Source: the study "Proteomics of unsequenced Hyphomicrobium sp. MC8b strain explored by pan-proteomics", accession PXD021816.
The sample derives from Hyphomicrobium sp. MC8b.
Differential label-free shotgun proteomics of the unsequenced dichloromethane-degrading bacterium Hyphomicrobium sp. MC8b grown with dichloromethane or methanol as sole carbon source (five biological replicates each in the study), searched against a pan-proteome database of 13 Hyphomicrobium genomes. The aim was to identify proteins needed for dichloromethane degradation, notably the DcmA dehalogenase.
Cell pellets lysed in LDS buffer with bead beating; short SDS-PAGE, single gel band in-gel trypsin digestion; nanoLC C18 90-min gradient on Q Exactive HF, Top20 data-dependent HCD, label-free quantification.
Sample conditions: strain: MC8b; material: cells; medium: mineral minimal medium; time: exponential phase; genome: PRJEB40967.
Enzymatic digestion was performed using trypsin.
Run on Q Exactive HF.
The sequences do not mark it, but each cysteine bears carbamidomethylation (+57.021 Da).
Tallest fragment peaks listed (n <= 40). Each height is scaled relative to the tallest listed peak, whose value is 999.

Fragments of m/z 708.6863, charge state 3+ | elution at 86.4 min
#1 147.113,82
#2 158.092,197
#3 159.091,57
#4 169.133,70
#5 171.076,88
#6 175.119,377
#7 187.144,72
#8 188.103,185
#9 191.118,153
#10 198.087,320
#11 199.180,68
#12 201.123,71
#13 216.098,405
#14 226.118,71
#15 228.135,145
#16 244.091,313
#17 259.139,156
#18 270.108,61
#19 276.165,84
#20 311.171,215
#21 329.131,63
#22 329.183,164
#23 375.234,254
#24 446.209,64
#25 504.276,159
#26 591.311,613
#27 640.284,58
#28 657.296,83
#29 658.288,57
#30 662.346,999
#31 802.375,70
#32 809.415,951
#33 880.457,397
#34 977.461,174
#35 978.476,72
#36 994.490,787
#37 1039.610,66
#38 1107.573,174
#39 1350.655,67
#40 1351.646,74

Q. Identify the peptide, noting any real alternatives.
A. {"NTINTMVDQLNAFASEVTR": "near certain"}

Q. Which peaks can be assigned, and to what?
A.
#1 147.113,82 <?>
#2 158.092,197 <y1-NH3>
#3 159.091,57 <?>
#4 169.133,70 <?>
#5 171.076,88 <?>
#6 175.119,377 <y1>
#7 187.144,72 <?>
#8 188.103,185 <a2>
#9 191.118,153 <?>
#10 198.087,320 <b2-H2O>
#11 199.180,68 <?>
#12 201.123,71 <int(VT)>
#13 216.098,405 <b2>
#14 226.118,71 <?>
#15 228.135,145 <int(IN)>
#16 244.091,313 <int(DQ)>
#17 259.139,156 <y2-NH3>
#18 270.108,61 <?>
#19 276.165,84 <y2>
#20 311.171,215 <b3-H2O>
#21 329.131,63 <?>
#22 329.183,164 <b3>
#23 375.234,254 <y3>
#24 446.209,64 <int(NTMV)>
#25 504.276,159 <y4>
#26 591.311,613 <y5>
#27 640.284,58 <?>
#28 657.296,83 <b6-H2O>
#29 658.288,57 <b6-NH3>
#30 662.346,999 <y6>
#31 802.375,70 <?>
#32 809.415,951 <y7>
#33 880.457,397 <y8>
#34 977.461,174 <y9-NH3>
#35 978.476,72 <?>
#36 994.490,787 <y9>
#37 1039.610,66 <?>
#38 1107.573,174 <y10>
#39 1350.655,67 <y12>
#40 1351.646,74 <?>